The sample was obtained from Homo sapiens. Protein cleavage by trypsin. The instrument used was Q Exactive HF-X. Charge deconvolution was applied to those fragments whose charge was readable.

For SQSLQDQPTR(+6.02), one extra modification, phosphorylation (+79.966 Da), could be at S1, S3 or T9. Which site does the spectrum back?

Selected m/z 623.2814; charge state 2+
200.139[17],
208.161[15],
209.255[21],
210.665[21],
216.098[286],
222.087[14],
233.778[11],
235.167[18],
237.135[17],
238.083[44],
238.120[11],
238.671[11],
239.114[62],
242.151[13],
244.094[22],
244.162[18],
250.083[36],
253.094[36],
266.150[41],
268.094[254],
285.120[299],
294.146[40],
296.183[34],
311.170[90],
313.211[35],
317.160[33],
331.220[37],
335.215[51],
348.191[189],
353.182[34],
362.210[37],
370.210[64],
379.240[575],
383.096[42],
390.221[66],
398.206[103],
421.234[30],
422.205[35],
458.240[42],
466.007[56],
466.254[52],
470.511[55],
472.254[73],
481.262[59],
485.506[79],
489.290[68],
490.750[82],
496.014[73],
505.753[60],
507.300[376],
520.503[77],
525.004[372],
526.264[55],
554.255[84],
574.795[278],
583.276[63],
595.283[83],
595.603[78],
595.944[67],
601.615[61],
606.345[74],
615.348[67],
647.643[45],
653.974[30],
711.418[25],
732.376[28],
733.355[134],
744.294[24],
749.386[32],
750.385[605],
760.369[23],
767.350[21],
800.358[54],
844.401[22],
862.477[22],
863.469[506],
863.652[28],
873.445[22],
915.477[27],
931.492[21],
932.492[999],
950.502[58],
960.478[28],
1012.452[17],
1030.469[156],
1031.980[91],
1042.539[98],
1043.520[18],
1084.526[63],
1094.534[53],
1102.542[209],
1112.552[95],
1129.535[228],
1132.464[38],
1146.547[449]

Site = S3; peptide = SQS(+79.97)LQDQPTR(+6.02). Placement on S3 fits b2 at 216.098 and y8 at 1030.469; placement on S1 does not. The fragment evidence, y3 at 379.240, y6 at 750.385 and y7 at 863.469, agrees with S3 but not with T9.

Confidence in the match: 99%
Fragment annotation:
y3	379.240
y4	507.300
y6	750.385
y7	863.469
y8	1030.469
b2	216.098
b3	383.096
y3-NH3	362.210
y4-H2O	489.290
y6-H2O	732.376
y6-NH3	733.355
y8-H3PO4	932.492
y8-H2O	1012.452
b3-H3PO4	285.120
b4-H3PO4	398.206
b5-H3PO4	526.264
internal-LQ	242.151
internal-QD	244.094